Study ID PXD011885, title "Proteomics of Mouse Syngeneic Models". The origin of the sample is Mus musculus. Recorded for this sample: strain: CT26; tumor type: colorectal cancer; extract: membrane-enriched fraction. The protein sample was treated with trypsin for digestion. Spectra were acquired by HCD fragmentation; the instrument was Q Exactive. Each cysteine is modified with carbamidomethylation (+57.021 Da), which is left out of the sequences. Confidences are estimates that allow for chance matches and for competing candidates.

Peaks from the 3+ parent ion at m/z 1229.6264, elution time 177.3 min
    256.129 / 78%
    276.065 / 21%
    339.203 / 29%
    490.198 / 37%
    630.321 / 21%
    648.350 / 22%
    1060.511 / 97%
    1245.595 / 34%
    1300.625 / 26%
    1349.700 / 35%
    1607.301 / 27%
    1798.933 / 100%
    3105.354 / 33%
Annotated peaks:
y10	1060.511
y12 +AN	1245.595
y17	1798.933
b2 +DC	276.065
b4 +LT	490.198
b12-18	1300.625
Suggested sequence: DCLTPVMAVSMLTLQEVPIVIMANPDLEGSLDSK (prob. 0.60) / something unlisted (prob. 0.40)
Neutral mass: 3685.857 Da